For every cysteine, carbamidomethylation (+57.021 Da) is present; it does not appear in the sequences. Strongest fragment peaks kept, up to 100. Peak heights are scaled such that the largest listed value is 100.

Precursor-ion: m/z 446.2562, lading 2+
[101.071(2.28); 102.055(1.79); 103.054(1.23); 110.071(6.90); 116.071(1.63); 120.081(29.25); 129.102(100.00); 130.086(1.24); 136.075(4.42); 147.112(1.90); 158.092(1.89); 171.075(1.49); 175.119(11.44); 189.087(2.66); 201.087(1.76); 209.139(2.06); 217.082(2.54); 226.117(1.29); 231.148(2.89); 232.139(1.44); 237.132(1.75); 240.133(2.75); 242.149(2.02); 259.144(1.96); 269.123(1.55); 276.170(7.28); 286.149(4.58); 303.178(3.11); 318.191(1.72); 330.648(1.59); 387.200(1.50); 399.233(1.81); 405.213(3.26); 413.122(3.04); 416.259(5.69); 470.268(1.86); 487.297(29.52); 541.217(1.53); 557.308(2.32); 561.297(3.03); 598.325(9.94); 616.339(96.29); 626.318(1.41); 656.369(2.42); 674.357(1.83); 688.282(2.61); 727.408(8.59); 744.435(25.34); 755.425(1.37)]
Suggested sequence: FKEALQR, probability 99%
Modifications: none
Theoretical neutral mass: 890.4974 Da
Precursor error: +0.5 ppm
Cleavages seen: 6 of 6
Taxon: Homo sapiens
Precursor neutral mass: 890.498 Da
Order not fixed by the main ion series: none
Annotation: 616.34 y5 | 487.30 y4 | 120.08 Imm-F | 744.44 y6 | 175.12 y1 | 598.33 y5-H2O | 727.41 y6-NH3 | 276.17 b2 | 416.26 y3 | 286.15 y2-NH3 | 405.21 b3 | 303.18 y2 | 101.07 Imm-Q | 242.15 internal-LQ | 259.14 b2-NH3 | 158.09 y1-NH3 | 470.27 y4-NH3 | 399.23 y3-NH3 | 102.06 Imm-E | 201.09 internal-EA | 387.20 b3-H2O

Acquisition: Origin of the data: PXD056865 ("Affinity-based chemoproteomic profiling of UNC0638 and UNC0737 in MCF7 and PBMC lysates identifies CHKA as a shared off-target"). Sampled organism(s): Homo sapiens. Proteolysis was carried out with trypsin. Acquisition instrument: Q Exactive. Charge deconvolution was applied to those fragments whose charge was readable.